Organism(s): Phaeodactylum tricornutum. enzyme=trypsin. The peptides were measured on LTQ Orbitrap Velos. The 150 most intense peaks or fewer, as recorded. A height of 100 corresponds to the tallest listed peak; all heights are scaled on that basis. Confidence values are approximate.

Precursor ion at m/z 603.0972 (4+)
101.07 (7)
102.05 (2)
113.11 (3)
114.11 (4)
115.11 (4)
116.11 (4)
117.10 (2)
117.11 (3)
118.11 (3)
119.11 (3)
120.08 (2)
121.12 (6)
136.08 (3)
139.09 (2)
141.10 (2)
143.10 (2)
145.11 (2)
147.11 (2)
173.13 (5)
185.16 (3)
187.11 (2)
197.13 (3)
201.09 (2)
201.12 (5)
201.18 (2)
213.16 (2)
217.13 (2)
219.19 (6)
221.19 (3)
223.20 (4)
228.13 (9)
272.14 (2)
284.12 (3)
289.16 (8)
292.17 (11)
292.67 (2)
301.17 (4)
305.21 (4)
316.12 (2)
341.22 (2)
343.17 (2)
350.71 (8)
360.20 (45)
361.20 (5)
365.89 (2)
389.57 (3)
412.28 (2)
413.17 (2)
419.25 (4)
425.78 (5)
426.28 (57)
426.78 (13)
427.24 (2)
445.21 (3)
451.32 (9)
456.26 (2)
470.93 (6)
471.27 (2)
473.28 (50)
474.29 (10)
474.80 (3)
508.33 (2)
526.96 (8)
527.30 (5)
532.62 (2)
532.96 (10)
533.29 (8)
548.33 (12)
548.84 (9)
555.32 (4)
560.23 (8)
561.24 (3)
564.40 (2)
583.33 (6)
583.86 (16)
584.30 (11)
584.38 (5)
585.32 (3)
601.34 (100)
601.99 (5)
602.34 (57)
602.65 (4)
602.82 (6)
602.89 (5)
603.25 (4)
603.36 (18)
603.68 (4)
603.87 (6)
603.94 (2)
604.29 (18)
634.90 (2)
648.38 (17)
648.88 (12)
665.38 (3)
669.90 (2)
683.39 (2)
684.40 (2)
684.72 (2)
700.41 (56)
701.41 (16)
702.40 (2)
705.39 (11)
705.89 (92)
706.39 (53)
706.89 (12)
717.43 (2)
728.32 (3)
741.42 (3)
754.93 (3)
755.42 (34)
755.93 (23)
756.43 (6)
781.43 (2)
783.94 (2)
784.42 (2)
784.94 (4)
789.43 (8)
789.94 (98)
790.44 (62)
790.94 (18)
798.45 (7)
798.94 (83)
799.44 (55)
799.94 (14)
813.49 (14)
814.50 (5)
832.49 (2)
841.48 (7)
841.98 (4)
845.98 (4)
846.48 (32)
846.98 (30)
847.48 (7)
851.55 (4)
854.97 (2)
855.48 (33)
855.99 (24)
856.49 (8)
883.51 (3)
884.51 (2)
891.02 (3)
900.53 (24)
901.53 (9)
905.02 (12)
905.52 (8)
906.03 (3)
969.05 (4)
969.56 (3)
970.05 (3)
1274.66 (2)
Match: [iTRAQ8plex]-NK[iTRAQ8plex]PFAEDVSLVQLANR
Match confidence: 0.99
Mods: an iTRAQ 8-plex tag on the N-terminus and an iTRAQ 8-plex tag on K2
Precursor mass error: -1.7 ppm
Matched intensity: 82%
Cleavages seen: 14 of 15
From protein: ATP-dependent zinc metalloprotease FtsH (ftsH, A0A6B9XNC3)
Residues: 365-380
Precursor neutral mass: 2408.360 Da
Residues whose order the peaks leave open: N15-R16
Ion assignments: y2 = 289.16; y3 = 360.20; y4 = 473.28; y5 = 601.34; y5^2 = 301.17; y6 = 700.41; y6^2 = 350.71; y7 = 813.49; y8 = 900.53; b1 = 419.25; b2 = 851.55; b2^2 = 426.28; b3^2 = 474.80; b4^2 = 548.33; b5^2 = 583.86; b6^2 = 648.38; b7^2 = 705.89; b8^2 = 755.42; b9^2 = 798.94; b10^2 = 855.48; b11^2 = 905.02; b12^2 = 969.05; y2-17 = 272.14; y3-17 = 343.17; y4-17 = 456.26; y5-17 = 584.30; y6-17 = 683.39; y8-17 = 883.51; b9-18^2 = 789.94; b10-18^2 = 846.48; int(SL-28) = 173.13; int(LV-28) = 185.16; int(VS) = 187.11; int(AE) = 201.09; int(SL) = 201.12; int(LV) = 213.16; int(VQ) = 228.13; int(LVQ) = 341.22; int(PFAE) = 445.21; int(PFAED) = 560.23; Imm-Q = 101.07; Imm-E = 102.05; reporter = 113.11; reporter = 114.11; reporter = 115.11; reporter = 116.11; reporter = 117.10; reporter = 117.11; reporter = 118.11; reporter = 119.11; reporter = 121.12; y3 isotope = 361.20; b2^2 isotope = 426.78; y4 isotope = 474.29; b4^2 isotope = 548.84; int(PFAED) isotope = 561.24; y5 isotope = 602.34; b6^2 isotope = 648.88; y6 isotope = 701.41; b7^2 isotope = 706.39; b7^2 2nd isotope = 706.89; b8^2 isotope = 755.93; b8^2 2nd isotope = 756.43; b9-18^2 isotope = 790.44; b9-18^2 2nd isotope = 790.94; b9^2 isotope = 799.44; b9^2 2nd isotope = 799.94; y7 isotope = 814.50; b10-18^2 isotope = 846.98; b10-18^2 2nd isotope = 847.48; b10^2 isotope = 855.99; b10^2 2nd isotope = 856.49; y8-17 isotope = 884.51; y8 isotope = 901.53; b11^2 isotope = 905.52; b11^2 2nd isotope = 906.03; b12^2 isotope = 969.56; b12^2 2nd isotope = 970.05